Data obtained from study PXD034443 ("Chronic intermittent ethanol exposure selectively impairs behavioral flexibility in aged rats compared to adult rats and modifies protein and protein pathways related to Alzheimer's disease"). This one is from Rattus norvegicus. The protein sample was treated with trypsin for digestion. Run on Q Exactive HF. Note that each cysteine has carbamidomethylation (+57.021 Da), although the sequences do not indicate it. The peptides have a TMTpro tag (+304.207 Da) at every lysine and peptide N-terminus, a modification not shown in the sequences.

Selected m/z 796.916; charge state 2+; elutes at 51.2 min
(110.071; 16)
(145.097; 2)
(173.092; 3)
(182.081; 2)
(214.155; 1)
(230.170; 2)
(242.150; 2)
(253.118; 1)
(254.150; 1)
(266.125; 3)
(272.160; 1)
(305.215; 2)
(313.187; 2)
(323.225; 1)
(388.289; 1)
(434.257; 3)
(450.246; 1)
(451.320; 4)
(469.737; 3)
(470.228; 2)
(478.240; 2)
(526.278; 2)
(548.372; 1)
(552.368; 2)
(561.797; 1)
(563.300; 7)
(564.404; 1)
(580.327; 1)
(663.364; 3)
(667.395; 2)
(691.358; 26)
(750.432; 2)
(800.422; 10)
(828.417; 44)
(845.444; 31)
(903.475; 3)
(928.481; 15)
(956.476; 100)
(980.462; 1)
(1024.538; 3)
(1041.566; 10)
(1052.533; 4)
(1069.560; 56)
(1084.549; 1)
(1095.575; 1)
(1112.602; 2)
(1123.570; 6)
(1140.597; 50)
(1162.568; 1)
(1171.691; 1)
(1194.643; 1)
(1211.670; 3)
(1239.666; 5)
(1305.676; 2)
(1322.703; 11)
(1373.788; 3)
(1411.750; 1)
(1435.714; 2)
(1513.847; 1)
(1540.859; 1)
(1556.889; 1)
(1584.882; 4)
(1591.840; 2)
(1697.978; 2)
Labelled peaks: 182.081 y_1, 253.118 y_2, 434.257 b_1, 563.300 b_2, 691.358 b_3, 828.417 b_4, 956.476 b_5, 1069.560 b_6, 1140.597 b_7, 1239.666 b_8, 1411.750 b_10, 469.737 b_5-H2O²⁺, 470.228 b_5-NH3²⁺, 1052.533 b_6-NH3, 526.278 b_6-H2O²⁺, 1123.570 b_7-NH3, 561.797 b_7-H2O²⁺, 1322.703 b_9-H2O, 663.364 a_3, 800.422 a_4, 928.481 a_5, 1041.566 a_6, 1112.602 a_7, 1211.670 a_8, 145.097 int TA-CO, 173.092 int TA, 214.155 int QL-CO, 242.150 int QL, 254.150 int AVT-H2O, 266.125 int QH, 272.160 int AVT, 313.187 int QLA, 450.246 int HQLA, 110.071 imm H, 305.215 intact tag
Call: EEQHQLAVTAY
Probability: 0.99
PTMs: only the fixed ones
Calculated monoisotopic mass: 1591.8167 Da
Share of listed intensity explained: 83%
Cleavages seen: 10 of 10
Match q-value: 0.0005
Protein match: Eukaryotic translation initiation factor 3 subunit A (Eif3a, Q1JU68)
Measured neutral mass: 1591.817 Da
Specificity: one end was not made by the enzyme
Order not fixed by the main ion series: none